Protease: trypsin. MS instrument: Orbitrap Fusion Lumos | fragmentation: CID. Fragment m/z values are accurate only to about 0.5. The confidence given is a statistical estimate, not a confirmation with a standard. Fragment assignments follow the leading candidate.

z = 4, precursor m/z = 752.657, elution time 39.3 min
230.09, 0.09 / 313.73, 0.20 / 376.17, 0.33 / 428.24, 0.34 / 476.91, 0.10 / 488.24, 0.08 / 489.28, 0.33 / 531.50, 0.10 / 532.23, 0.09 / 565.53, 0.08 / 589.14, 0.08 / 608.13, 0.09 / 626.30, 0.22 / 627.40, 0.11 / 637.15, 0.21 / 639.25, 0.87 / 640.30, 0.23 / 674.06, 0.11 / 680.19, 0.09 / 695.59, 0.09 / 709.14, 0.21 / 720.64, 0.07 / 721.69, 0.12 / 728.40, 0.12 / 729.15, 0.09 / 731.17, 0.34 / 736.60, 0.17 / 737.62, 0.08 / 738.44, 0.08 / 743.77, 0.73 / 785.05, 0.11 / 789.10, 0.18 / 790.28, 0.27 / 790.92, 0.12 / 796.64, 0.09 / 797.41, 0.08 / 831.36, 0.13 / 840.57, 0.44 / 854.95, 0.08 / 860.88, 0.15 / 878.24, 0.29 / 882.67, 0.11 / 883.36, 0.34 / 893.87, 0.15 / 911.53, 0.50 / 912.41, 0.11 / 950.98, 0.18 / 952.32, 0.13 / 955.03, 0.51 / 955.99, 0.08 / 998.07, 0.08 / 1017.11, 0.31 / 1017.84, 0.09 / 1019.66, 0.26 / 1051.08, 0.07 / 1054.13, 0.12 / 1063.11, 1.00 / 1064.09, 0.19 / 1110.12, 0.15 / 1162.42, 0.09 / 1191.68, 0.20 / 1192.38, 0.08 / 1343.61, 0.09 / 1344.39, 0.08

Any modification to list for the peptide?
Yes, specifically a TMT 6/10/11-plex tag on the N-terminus, a TMT 6/10/11-plex tag on K14 and a TMT 6/10/11-plex tag on K20.

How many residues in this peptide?
It contains 20 residues.

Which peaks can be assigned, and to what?
376.17 (y1) | 489.28 (y2) | 626.30 (y3) | 313.73 (y3(2+)) | 488.24 (y5(2+)) | 589.14 (y10(3+)) | 911.53 (y11(2+)) | 955.03 (y12(2+)) | 637.15 (y12(3+)) | 1019.66 (y13(2+)) | 680.19 (y13(3+)) | 1063.11 (y14(2+)) | 709.14 (y14(3+)) | 860.88 (y18(3+)) | 893.87 (y19(3+)) | 428.24 (b2) | 639.25 (b4) | 952.32 (b14(2+)) | 1017.11 (b15(2+)) | 1110.12 (b16(2+)) | 1191.68 (b17(2+)) | 840.57 (b18(3+)) | 878.24 (b19(3+)) | 1054.13 (y14-H2O(2+)) | 883.36 (b6 or y10(2+)) | 627.40 (y3 13C) | 640.30 (b4 13C)

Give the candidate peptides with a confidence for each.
{"(+229.16)-VVPNPFSESGGDMK(+229.16)EWYHIK(+229.16)": 0.99}

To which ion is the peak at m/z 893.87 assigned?
m/z 893.87 represents y19(3+), namely the last 19 residues (VPNPFSESGGDMKEWYHIK), charge 3+.

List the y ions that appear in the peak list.
y1, y2, y3, y5, y10, y11, y12, y13, y14, y18 and y19.

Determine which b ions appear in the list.
b2, b4, b14, b15, b16, b17, b18 and b19.